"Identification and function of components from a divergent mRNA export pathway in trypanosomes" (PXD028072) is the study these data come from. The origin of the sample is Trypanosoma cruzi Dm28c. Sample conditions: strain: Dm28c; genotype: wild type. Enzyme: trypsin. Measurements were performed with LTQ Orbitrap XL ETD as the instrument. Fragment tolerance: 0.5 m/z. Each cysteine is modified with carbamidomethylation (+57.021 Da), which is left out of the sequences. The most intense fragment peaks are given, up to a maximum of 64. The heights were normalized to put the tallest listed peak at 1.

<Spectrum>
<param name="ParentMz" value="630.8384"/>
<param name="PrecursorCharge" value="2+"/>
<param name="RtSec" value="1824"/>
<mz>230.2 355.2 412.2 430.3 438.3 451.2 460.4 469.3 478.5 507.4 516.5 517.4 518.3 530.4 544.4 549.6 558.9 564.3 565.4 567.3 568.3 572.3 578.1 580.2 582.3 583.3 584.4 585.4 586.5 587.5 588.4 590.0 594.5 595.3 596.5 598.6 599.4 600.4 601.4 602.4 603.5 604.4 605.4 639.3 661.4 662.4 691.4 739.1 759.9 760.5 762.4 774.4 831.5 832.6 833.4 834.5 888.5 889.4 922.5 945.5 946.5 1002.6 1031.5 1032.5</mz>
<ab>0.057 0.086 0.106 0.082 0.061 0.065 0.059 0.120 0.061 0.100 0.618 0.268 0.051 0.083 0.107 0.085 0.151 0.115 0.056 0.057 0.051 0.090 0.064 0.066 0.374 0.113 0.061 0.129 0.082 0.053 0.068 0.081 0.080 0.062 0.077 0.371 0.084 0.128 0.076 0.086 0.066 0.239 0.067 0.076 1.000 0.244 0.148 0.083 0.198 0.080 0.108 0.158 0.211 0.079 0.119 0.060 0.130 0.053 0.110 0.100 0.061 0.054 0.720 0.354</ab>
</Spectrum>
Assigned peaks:
- y4, 430.3
- y5, 544.4
- y6, 691.4
- y7, 762.4
- y8, 833.4
- y10, 1031.5
- y10^2, 516.5
- b2, 230.2
- b8, 831.5
- y4-H2O, 412.2
- b8 M+1, 832.6
- y8 M+1, 834.5
- y10 M+1, 1032.5
Candidates, best first: {"TKPTAAFNPTGR": "99%"}
Mass error: +0.0 ppm | Explained intensity: 30% | Bonds covered: 6 of 11 | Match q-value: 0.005 | Taxon: Trypanosoma cruzi | Observed mass: 1259.662 Da